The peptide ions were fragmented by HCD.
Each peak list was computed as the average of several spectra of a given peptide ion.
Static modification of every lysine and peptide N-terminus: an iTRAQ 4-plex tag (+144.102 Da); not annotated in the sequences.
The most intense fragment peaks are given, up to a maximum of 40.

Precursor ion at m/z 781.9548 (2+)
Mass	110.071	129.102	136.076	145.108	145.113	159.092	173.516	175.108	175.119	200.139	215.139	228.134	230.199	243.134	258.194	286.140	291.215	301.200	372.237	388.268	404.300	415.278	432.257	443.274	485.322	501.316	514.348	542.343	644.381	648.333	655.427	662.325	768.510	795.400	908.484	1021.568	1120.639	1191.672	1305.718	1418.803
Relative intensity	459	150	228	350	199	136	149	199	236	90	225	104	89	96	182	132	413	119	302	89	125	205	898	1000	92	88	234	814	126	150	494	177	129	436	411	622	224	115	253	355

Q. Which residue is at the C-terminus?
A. R = arginine.

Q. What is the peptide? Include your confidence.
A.
1) LNAVLIFTDGSLR: 0.99

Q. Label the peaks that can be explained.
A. 443.274 -> b3, 432.257 -> y4, 542.343 -> b4, 1021.568 -> y9, 655.427 -> b5, 795.400 -> y7, 908.484 -> y8, 145.108 -> intact tag, 372.237 -> b2, 1305.718 -> y12, 175.119 -> y1, 514.348 -> a4, 1120.639 -> y10, 415.278 -> a3, 258.194 -> b1, 648.333 -> y6, 768.510 -> b6, 1191.672 -> y11, 230.199 -> a1

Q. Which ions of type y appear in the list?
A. y1, y4, y6, y7, y8, y9, y10, y11 and y12.

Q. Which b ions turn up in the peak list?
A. b1, b2, b3, b4, b5 and b6.